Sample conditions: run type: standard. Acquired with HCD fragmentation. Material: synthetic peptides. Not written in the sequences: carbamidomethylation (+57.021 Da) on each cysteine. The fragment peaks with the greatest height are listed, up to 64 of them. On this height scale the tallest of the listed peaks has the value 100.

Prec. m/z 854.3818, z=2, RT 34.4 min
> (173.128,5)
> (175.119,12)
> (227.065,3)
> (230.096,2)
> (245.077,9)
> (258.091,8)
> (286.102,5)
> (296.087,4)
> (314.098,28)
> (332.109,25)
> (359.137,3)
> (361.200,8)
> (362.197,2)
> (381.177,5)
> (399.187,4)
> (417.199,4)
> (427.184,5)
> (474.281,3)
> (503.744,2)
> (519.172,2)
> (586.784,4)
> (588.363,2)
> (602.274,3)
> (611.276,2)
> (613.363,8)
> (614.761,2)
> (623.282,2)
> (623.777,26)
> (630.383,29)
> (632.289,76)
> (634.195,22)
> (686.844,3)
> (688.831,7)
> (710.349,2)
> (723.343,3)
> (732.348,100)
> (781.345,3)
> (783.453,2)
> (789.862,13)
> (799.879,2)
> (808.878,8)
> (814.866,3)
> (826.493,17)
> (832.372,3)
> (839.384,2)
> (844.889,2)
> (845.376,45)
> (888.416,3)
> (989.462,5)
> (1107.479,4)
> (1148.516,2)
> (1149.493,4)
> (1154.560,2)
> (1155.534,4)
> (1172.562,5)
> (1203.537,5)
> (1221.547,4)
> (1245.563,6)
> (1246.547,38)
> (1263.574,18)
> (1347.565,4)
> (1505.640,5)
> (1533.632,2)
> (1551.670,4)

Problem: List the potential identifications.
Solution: EDSIPCTCDLRWR (almost certain, 99%)

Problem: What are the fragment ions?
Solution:
175.12	y1
227.07	b2-H2O
230.10	internal PC-CO
245.08	b2
258.09	internal PC
314.10	b3-H2O
332.11	b3
359.14	internal PCT
361.20	y2
427.18	b4-H2O
503.74	y7++
519.17	internal PCTC
613.36	y4-NH3
623.28	y9-H2O++
623.78	y9-NH3++
630.38	y4
632.29	y9++
634.20	internal PCTCD
688.83	y10++
723.34	y11-H2O++
732.35	y11++
781.35	y12-NH3++
789.86	y12++
845.38	p-H2O++
888.42	y6-NH3
989.46	y7-NH3
1148.52	y8-H2O
1149.49	y8-NH3
1245.56	y9-H2O
1246.55	y9-NH3
1263.57	y9
1347.57	b11
1533.63	b12

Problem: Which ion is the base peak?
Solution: Assignment for m/z 732.348: y11++, i.e. the last 11 residues (SIPCTCDLRWR), charge 2+.

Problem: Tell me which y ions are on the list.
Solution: y1, y2, y4, y7, y9, y10, y11 and y12.